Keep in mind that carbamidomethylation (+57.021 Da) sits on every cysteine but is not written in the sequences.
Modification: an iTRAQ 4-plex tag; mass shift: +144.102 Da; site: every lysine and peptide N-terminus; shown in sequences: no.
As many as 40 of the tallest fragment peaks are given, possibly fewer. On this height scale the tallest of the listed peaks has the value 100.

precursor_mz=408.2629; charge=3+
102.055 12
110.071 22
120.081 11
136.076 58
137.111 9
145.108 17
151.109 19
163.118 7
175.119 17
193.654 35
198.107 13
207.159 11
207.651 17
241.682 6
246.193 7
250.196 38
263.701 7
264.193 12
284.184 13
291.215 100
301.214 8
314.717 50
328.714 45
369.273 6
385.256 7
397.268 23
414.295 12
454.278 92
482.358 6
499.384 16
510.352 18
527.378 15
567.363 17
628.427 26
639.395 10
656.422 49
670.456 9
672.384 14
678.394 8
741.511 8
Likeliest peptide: RLIELYK (99%)
Modified residues: only the fixed ones
Theoretical neutral mass: 1221.7689 Da
Matched intensity: 68%
Backbone bonds with an ion: 6 of 6
Protein: Transaldolase (Taldo1, Q93092)
Taxon: Mus musculus
Measured neutral mass: 1221.767 Da
Fragment assignments:
102.055 12 imm(E)
110.071 22 none
120.081 11 none
136.076 58 imm(Y)
137.111 9 none
145.108 17 whole tag
151.109 19 b1^2
163.118 7 none
175.119 17 none
193.654 35 none
198.107 13 none
207.159 11 none
207.651 17 b2^2
241.682 6 none
246.193 7 none
250.196 38 none
263.701 7 none
264.193 12 b3^2
284.184 13 y3^2
291.215 100 y1
301.214 8 b1
314.717 50 none
328.714 45 b4^2
369.273 6 none
385.256 7 b5^2
397.268 23 b2-NH3
414.295 12 b2
454.278 92 y2
482.358 6 none
499.384 16 a3
510.352 18 b3-NH3
527.378 15 b3
567.363 17 y3
628.427 26 a4
639.395 10 b4-NH3
656.422 49 b4
670.456 9 none
672.384 14 none
678.394 8 y4-H2O
741.511 8 none

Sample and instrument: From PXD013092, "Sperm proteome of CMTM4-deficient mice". The sample was taken from Mus musculus. Experimental condition: material: sperm; itraq mix: Cmtm4 knockout and wild type. Proteolytic enzyme: trypsin. The mass spectrometer used for acquisition was Q Exactive.